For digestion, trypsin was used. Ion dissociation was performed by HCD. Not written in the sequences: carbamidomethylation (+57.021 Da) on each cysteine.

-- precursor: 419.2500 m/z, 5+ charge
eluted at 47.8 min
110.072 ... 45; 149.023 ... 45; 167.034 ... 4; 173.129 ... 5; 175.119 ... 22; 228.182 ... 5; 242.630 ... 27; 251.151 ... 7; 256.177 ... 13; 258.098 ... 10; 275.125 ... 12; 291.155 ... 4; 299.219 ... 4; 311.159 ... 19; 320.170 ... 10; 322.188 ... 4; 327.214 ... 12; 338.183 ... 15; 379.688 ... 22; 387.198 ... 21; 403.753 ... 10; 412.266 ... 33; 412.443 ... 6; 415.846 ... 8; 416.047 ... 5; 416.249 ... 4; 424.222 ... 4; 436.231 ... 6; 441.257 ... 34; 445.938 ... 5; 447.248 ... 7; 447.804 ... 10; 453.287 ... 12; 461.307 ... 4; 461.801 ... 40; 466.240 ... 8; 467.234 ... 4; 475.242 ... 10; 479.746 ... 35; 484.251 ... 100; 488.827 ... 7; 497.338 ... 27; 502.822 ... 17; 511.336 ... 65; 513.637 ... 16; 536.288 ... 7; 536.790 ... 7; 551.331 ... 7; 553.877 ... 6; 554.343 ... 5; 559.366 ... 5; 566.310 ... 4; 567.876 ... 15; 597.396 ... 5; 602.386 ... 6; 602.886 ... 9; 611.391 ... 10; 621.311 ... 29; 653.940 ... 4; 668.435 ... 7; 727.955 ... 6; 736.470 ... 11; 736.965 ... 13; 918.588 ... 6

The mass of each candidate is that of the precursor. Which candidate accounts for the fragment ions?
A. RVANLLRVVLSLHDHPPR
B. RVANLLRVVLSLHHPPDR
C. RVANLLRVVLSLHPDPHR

B
Matching b and y ions: 21 for A, 24 for B and 21 for C.

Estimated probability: 99%
Peak labels:
imm(H): 110.072
y1: 175.119
a2: 228.182
y4++: 242.630
LH internal: 251.151
b2: 256.177
HH internal: 275.125
y7+++: 291.155
a3: 299.219
y5++: 311.159
y8+++: 320.170
b3: 327.214
SLH internal: 338.183
y6++: 379.688
y3: 387.198
b7-NH3++: 403.753
b7++: 412.266
prec-NH3^5: 415.846
prec-NH3^5 M+1: 416.047
prec-NH3^5 M+2: 416.249
y7++: 436.231
b4: 441.257
b8-NH3++: 453.287
b8++: 461.801
y4-H2O: 466.240
SLHH internal: 475.242
y8++: 479.746
y4: 484.251
b9-NH3++: 502.822
b9++: 511.336
y13+++: 513.637
y9++: 536.288
y9++ M+1: 536.790
y14+++: 551.331
b5: 554.343
b10-NH3++: 559.366
b10++: 567.876
b11-H2O++: 602.386
b11-NH3++: 602.886
b11++: 611.391
y5: 621.311
b13-NH3++: 727.955
b13++: 736.470
b13++ M+1: 736.965